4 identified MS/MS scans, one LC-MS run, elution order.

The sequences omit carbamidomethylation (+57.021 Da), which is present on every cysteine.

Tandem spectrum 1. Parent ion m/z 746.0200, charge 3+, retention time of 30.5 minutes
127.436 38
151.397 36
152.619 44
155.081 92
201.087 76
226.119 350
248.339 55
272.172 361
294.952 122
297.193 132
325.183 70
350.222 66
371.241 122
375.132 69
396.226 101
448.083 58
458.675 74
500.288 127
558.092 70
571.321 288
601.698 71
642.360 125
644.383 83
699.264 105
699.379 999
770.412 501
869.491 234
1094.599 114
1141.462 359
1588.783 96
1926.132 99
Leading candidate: EMAHGSQEAEAPGAVAGAAEVPR as its M+1 isotope
Posterior probability: 90%
Also possible: none close
Monoisotopic mass: 2234.0386 Da
Assigned peaks: 272.172 = y2 | 371.241 = y3 | 500.288 = y4 | 571.321 = y5 | 642.360 = y6 | 699.379 = y7 | 770.412 = y8 | 869.491 = y9 | 1094.599 = y12 | 1141.462 = b11 | 155.081 = internal-PG | 201.087 = internal-EA | 226.119 = internal-APG | 396.226 = internal-PGAVA

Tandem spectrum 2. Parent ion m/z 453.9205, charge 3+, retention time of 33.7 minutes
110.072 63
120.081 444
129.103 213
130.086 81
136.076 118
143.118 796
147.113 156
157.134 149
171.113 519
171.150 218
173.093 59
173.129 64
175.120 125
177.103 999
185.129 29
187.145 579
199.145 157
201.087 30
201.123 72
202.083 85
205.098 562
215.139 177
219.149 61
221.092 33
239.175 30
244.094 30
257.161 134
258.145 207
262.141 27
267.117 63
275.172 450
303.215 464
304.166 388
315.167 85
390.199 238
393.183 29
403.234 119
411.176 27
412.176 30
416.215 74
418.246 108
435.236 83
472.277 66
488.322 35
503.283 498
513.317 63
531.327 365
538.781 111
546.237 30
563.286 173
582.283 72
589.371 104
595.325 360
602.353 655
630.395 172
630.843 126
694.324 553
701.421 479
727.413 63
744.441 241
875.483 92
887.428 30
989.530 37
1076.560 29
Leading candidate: VALSNMNVIDRK
Posterior probability: 99%
Also possible: none close
Monoisotopic mass: 1358.7340 Da
Assigned peaks: 147.113 = y1 | 303.215 = y2 | 418.246 = y3 | 531.327 = y4 | 630.395 = y5 | 744.441 = y6 | 875.483 = y7 | 989.530 = y8 | 1076.560 = y9 | 538.781 = y9++ | 595.325 = y10++ | 630.843 = y11++ | 171.113 = b2 | 129.103 = y1-H2O | 130.086 = y1-NH3 | 513.317 = y4-H2O | 257.161 = y4-H2O++ | 727.413 = y6-NH3 | 143.118 = a2 | 315.167 = internal-LSN

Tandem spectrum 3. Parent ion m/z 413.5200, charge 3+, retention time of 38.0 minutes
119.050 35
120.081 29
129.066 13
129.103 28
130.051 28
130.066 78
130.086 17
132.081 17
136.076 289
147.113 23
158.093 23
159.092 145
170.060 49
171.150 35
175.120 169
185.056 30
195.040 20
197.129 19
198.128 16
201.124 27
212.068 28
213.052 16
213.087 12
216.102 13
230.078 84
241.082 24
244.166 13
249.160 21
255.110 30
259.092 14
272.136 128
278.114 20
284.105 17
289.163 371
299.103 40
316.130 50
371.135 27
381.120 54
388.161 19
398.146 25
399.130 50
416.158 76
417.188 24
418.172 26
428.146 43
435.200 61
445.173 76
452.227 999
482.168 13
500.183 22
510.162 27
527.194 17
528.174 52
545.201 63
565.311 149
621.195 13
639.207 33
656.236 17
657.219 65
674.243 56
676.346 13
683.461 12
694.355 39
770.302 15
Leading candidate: DNWEELYNR
Posterior probability: 99%
Also possible: none close
Monoisotopic mass: 1237.5364 Da
Assigned peaks: 175.120 = y1 | 289.163 = y2 | 452.227 = y3 | 565.311 = y4 | 694.355 = y5 | 230.078 = b2 | 416.158 = b3 | 545.201 = b4 | 674.243 = b5 | 158.093 = y1-NH3 | 272.136 = y2-NH3 | 435.200 = y3-NH3 | 676.346 = y5-H2O | 212.068 = b2-H2O | 213.052 = b2-NH3 | 398.146 = b3-H2O | 399.130 = b3-NH3 | 527.194 = b4-H2O | 528.174 = b4-NH3 | 656.236 = b5-H2O | 657.219 = b5-NH3 | 770.302 = b6-NH3 | 388.161 = a3 | 241.082 = internal-EE-H2O | 259.092 = internal-EE | 278.114 = internal-YN | 316.130 = internal-WE | 445.173 = internal-WEE | 136.076 = Y immonium | 159.092 = W immonium

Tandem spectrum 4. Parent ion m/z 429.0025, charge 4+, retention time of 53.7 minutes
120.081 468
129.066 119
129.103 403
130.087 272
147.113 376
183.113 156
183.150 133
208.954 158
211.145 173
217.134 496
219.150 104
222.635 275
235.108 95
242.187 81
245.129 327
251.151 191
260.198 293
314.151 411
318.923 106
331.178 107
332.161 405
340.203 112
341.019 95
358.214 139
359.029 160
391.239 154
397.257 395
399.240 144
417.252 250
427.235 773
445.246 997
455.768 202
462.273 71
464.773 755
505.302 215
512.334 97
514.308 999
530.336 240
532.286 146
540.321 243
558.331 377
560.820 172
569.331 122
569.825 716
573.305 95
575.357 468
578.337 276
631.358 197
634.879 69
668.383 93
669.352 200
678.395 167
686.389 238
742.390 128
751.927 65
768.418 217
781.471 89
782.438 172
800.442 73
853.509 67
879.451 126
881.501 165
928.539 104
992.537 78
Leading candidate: LPFSLQVFLRDHLK
Posterior probability: 95%
Also possible: none close
Monoisotopic mass: 1711.9774 Da
Assigned peaks: 147.113 = y1 | 260.198 = y2 | 397.257 = y3 | 668.383 = y5 | 781.471 = y6 | 391.239 = y6++ | 928.539 = y7 | 464.773 = y7++ | 514.308 = y8++ | 578.337 = y9++ | 634.879 = y10++ | 678.395 = y11++ | 751.927 = y12++ | 211.145 = b2 | 358.214 = b3 | 445.246 = b4 | 558.331 = b5 | 686.389 = b6 | 129.103 = y1-H2O | 130.087 = y1-NH3 | 242.187 = y2-H2O | 455.768 = y7-H2O++ | 505.302 = y8-H2O++ | 569.331 = y9-H2O++ | 569.825 = y9-NH3++ | 340.203 = b3-H2O | 427.235 = b4-H2O | 540.321 = b5-H2O | 183.150 = a2 | 417.252 = a4 | 530.336 = a5 | 217.134 = internal-PF-CO | 235.108 = internal-FS | 245.129 = internal-PF | 251.151 = internal-HL | 314.151 = internal-PFS-H2O | 332.161 = internal-PFS | 532.286 = internal-FLRD | 573.305 = internal-PFSLQ | 120.081 = F immonium

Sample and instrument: Sample: Homo sapiens. Enzyme: trypsin. These are HCD spectra.